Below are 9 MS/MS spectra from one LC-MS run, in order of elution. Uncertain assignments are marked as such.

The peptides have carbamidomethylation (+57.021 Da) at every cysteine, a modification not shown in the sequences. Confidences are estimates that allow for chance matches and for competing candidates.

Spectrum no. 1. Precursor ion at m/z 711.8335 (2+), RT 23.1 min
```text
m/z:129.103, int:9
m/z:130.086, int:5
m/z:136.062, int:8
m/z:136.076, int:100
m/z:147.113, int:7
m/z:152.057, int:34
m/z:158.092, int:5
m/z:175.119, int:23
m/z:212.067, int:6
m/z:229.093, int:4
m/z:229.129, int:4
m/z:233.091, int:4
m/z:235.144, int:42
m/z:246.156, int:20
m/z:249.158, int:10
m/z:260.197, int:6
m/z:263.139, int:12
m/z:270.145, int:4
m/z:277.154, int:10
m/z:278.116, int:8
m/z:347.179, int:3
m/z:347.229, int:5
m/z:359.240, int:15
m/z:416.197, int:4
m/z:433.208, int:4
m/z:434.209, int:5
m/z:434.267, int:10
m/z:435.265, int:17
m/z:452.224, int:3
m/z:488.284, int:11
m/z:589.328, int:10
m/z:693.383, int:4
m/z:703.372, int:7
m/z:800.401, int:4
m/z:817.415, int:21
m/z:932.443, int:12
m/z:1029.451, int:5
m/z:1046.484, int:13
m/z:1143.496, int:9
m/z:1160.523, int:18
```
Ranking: {"VYNNDNNTEIAR": "confident, 99%"}
Mods: none; Monoisotopic mass: 1421.6535 Da; Source protein: Tellurite resistance protein (terE, B4EW71); Location: 131-142
Fragment assignments: 136.076 [imm Y] | 158.092 [y1-17] | 175.119 [y1] | 229.093 [int NN] | 229.129 [y2-17] | 235.144 [a2] | 246.156 [y2] | 263.139 [b2] | 278.116 [int YN] | 359.240 [y3] | 488.284 [y4] | 589.328 [y5] | 703.372 [y6] | 817.415 [y7] | 932.443 [y8] | 1029.451 [y9-17] | 1046.484 [y9] | 1143.496 [y10-17] | 1160.523 [y10]

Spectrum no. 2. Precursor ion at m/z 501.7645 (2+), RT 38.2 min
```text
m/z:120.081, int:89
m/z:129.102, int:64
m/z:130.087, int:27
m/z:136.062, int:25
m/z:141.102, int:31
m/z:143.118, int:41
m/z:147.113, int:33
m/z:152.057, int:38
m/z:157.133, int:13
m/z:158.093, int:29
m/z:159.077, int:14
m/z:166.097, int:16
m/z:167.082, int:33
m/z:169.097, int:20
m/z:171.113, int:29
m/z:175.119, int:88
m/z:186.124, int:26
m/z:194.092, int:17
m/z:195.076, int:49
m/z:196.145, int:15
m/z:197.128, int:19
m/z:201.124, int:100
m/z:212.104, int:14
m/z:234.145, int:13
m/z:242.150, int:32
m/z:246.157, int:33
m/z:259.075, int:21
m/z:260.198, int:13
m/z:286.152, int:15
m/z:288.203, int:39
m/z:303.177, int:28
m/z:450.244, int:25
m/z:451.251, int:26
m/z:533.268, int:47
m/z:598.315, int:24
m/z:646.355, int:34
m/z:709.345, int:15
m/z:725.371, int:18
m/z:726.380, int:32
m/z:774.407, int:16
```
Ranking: {"DIQLSAEAR": "fairly confident, 90%", "VEQIDKDR": "doubtful, 10%"}
More than one peptide fits the precursor and some of the fragments.
Mods: none; Monoisotopic mass: 1001.5142 Da; Source protein: Phage protein (PMI3480, B4F2P7); Location: 217-225
Fragment assignments, assuming the first: 158.093 [y1-17] | 175.119 [y1] | 201.124 [a2] | 246.157 [y2] | 533.268 [y5] | 646.355 [y6] | 774.407 [y7]

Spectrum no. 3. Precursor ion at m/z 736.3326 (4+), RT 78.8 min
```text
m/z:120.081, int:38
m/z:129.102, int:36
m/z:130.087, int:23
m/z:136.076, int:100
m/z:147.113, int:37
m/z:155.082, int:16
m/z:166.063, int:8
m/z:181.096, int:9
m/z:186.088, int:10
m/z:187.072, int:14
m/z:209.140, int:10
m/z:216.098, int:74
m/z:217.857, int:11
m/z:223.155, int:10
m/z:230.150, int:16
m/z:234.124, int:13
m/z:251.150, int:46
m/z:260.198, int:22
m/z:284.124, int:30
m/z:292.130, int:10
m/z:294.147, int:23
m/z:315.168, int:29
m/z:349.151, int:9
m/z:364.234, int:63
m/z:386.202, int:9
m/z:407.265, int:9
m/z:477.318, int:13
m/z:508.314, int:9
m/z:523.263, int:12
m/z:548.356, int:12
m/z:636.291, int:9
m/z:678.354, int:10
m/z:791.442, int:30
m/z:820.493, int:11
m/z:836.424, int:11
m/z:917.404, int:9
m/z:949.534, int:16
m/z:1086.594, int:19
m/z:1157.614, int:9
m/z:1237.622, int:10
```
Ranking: {"LHLIANEPGEYQGMSASYSGHGFSDM(+15.99)K": "leaning, 80%", "LHLIANEPGEYQGM(+15.99)SASYSGHGFSDMK": "doubtful, 10%"}
The fragments leave the site open.
Source protein: Ubiquinol oxidase subunit 2 (cyoA, B4EU46); Location: 193-219
Fragment assignments, assuming the first: 120.081 [imm F] | 129.102 [y1-18] | 130.087 [y1-17] | 136.076 [imm Y] | 147.113 [y1] | 155.082 [int PG] | 186.088 [int AN] | 187.072 [int GE] | 223.155 [a2] | 230.150 [y2-64] | 251.150 [b2] | 284.124 [int EPG] | 292.130 [int YQ] | 294.147 [y2] | 349.151 [int YQG] | 364.234 [b3] | 477.318 [b4] | 548.356 [b5] | 791.442 [b7] | 1237.622 [b11]

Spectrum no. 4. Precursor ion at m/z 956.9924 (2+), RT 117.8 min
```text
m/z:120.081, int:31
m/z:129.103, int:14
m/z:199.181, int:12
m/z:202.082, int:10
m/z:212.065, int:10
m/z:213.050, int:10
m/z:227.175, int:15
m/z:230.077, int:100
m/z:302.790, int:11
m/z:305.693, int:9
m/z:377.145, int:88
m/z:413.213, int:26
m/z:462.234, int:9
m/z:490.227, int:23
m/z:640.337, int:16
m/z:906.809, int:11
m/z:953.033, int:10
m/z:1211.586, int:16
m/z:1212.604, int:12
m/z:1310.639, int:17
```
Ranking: {"DNFLLVTQNIDNLHEK": "fairly confident, 90%"}
Mods: none; Monoisotopic mass: 1911.9690 Da; Source protein: NAD-dependent protein deacylase (npdA, B4EVF5); Location: 125-140
Fragment assignments: 120.081 [imm F] | 129.103 [y1-18] | 199.181 [int LL-28] | 202.082 [a2] | 212.065 [b2-18] | 213.050 [b2-17] | 227.175 [int LL] | 230.077 [b2] | 377.145 [b3] | 413.213 [y3] | 462.234 [a4] | 490.227 [b4] | 640.337 [y5] | 1211.586 [y10]

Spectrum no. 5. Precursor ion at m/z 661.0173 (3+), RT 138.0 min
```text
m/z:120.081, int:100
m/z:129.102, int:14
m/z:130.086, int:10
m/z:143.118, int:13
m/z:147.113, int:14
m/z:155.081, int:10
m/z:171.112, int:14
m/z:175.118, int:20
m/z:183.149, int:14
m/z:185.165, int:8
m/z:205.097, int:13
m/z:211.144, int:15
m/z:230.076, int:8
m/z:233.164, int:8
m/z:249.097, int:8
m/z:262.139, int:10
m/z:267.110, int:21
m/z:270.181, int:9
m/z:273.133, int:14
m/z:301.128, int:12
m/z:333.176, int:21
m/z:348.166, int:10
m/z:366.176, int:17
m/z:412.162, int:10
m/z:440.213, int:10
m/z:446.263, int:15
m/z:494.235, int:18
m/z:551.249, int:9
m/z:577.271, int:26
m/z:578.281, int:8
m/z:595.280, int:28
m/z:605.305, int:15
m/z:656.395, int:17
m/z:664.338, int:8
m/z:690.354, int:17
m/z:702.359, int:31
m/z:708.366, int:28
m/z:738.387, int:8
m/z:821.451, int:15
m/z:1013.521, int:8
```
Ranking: {"HEVQTLLFGADNPLIADK": "confident, 99%"}
Mods: none; Monoisotopic mass: 1980.0316 Da; Source protein: Aminotransferase (tyrB, B4EYI8); Location: 77-94
Fragment assignments: 120.081 [imm F] | 129.102 [y1-18] | 130.086 [y1-17] | 147.113 [y1] | 183.149 [int PL-28] | 205.097 [int FG] | 211.144 [int PL] | 230.076 [int DN] | 249.097 [b2-18] | 262.139 [y2] | 267.110 [b2] | 333.176 [y3] | 348.166 [b3-18] | 366.176 [b3] | 440.213 [int DNPL] | 446.263 [y4] | 494.235 [b4] | 577.271 [b5-18] | 595.280 [b5] | 656.395 [y6] | 690.354 [b6-18] | 708.366 [b6] | 821.451 [b7] | 1013.521 [y10]

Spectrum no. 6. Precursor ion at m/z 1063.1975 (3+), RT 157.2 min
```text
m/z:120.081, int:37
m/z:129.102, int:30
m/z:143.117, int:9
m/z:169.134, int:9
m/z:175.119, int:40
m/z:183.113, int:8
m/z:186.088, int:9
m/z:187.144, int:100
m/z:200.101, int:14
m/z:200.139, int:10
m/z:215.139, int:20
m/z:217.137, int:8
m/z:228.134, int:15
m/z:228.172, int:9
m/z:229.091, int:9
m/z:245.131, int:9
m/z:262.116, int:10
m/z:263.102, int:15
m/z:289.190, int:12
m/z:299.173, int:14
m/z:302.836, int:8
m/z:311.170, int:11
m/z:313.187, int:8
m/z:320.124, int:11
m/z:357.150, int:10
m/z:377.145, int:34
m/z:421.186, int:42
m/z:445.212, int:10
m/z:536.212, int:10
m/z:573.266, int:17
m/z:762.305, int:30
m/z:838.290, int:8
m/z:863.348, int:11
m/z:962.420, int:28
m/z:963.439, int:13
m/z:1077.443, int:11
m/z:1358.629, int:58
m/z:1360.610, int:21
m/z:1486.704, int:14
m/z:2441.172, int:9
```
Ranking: {"TLGGFDVMINNAGIAQVKPLADVTPEDMDR": "fairly confident, 90%"}
Mods: none; Monoisotopic mass: 3186.5689 Da; Source protein: Diacetyl reductase [(S)-acetoin forming] (budC, B4F1A2); Location: 79-108
Fragment assignments: 120.081 [imm F] | 175.119 [y1] | 186.088 [int NA] | 187.144 [a2] | 200.101 [int AQ] | 200.139 [int IN-28] | 215.139 [b2] | 217.137 [int MI-28] | 228.134 [int IN] | 229.091 [int NN] | 245.131 [int MI] | 262.116 [int GGF] | 263.102 [int FD] | 299.173 [int AQV] | 311.170 [b4-18] | 313.187 [int IAQ] | 320.124 [int GFD] | 357.150 [int NNAG] | 377.145 [int GGFD] | 421.186 [y3] | 536.212 [y4] | 573.266 [b6-18] | 762.305 [y6] | 863.348 [y7] | 962.420 [y8] | 1077.443 [y9] | 1358.629 [y12] | 1486.704 [y13]

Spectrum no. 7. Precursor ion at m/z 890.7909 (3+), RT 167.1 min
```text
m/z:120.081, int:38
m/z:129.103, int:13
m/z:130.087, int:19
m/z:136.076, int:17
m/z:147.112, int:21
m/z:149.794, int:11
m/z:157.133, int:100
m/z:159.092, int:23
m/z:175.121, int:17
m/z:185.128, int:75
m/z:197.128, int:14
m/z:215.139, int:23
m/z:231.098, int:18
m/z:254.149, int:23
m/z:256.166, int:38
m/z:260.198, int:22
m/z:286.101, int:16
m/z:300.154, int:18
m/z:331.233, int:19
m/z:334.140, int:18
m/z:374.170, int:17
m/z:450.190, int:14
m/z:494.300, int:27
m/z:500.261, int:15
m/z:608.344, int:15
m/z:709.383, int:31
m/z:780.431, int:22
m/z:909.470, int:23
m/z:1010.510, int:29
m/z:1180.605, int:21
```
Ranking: {"AIAFDLDGTLTDSAVGLTEATNYALK": "fairly confident, 90%"}
Mods: none; Monoisotopic mass: 2669.3436 Da; Source protein: Phosphoglycolate phosphatase (gph, B4F0B5); Location: 11-36
Fragment assignments: 120.081 [imm F] | 129.103 [y1-18] | 130.087 [y1-17] | 136.076 [imm Y] | 147.112 [y1] | 157.133 [a2] | 185.128 [b2] | 197.128 [int TL-18] | 215.139 [int TL] | 231.098 [int TE] | 256.166 [b3] | 260.198 [y2] | 331.233 [y3] | 334.140 [int AFD] | 494.300 [y4] | 608.344 [y5] | 709.383 [y6] | 780.431 [y7] | 909.470 [y8] | 1010.510 [y9] | 1180.605 [y11]

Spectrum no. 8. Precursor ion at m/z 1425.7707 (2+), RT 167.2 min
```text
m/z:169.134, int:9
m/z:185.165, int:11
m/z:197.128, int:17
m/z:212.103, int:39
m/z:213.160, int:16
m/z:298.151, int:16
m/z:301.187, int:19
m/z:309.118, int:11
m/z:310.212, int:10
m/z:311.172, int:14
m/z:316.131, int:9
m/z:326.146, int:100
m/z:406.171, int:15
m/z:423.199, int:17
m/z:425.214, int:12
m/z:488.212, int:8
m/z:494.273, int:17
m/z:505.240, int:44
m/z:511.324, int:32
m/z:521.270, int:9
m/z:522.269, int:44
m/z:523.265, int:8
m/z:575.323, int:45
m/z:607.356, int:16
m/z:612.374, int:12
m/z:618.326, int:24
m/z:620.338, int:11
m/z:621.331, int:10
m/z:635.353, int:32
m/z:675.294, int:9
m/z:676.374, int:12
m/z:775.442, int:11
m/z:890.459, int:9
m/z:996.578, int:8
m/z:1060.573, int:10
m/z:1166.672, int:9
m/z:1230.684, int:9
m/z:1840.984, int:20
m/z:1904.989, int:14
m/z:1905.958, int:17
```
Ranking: {"LVVPNNPVIPYIEGDGIGIDVTPAM(+15.99)LK": "fairly confident, 90%"}
Mods: oxidation on M25; Monoisotopic mass: 2849.5249 Da; Source protein: Isocitrate dehydrogenase [NADP] (icd, B4EVG5); Location: 22-48
Fragment assignments: 185.165 [a2] | 213.160 [b2] | 511.324 [y5-64] | 575.323 [y5] | 612.374 [y6-64] | 620.338 [b6-17] | 676.374 [y6] | 775.442 [y7] | 890.459 [y8] | 996.578 [y10-64] | 1060.573 [y10] | 1230.684 [y12] | 1840.984 [y18-64] | 1904.989 [y18]

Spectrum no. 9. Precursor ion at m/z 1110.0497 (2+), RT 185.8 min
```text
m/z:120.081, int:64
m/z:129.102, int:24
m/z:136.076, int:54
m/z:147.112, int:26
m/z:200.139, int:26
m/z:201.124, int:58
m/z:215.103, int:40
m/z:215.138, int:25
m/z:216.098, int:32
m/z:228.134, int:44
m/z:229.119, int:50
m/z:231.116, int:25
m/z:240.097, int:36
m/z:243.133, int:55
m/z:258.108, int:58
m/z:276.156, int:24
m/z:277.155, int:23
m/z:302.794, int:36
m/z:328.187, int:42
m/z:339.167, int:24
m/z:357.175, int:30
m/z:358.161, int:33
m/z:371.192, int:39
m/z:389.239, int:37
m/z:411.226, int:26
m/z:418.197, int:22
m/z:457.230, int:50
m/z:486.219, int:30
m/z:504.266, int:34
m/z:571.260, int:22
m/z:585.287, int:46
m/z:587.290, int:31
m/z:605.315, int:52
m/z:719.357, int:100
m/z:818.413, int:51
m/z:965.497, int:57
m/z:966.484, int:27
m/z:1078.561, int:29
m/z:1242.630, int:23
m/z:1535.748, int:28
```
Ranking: {"VDLEQVMYYLFVNTDLEK": "confident, 99%"}
Mods: none; Monoisotopic mass: 2218.0868 Da; Source protein: DNA topoisomerase 4 subunit A (parC, B4F2J2); Location: 310-327
Fragment assignments: 120.081 [imm F] | 129.102 [y1-18] | 136.076 [imm Y] | 147.112 [y1] | 200.139 [int QV-28] | 201.124 [int DL-28] | 215.103 [b2] | 215.138 [int LE-28] | 216.098 [int NT] | 228.134 [int QV] | 229.119 [int DL] | 231.116 [int VM] | 240.097 [int EQ-18] | 243.133 [int LE] | 258.108 [int EQ] | 276.156 [y2] | 277.155 [int YL] | 328.187 [b3] | 339.167 [int EQV-18] | 357.175 [int EQV] | 358.161 [int DLE] | 371.192 [int LEQ] | 389.239 [y3] | 457.230 [b4] | 486.219 [int DLEQ] | 504.266 [y4] | 571.260 [int MYYL] | 585.287 [b5] | 587.290 [int YYLF] | 605.315 [y5] | 719.357 [y6] | 965.497 [y8] | 1535.748 [y12]

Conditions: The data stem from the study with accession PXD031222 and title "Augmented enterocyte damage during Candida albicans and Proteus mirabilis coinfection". The study's record names Candida albicans and Proteus mirabilis HI4320. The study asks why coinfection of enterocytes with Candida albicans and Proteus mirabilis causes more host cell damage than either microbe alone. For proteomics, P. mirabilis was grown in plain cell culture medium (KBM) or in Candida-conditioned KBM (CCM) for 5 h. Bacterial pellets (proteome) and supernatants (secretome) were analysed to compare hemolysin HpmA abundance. Conditions of this sample: strain: HI4320; medium: KBM cell culture medium; treatment: none (unconditioned medium); time: 5 h. Proteolysis was carried out with trypsin. Spectra from Q Exactive HF.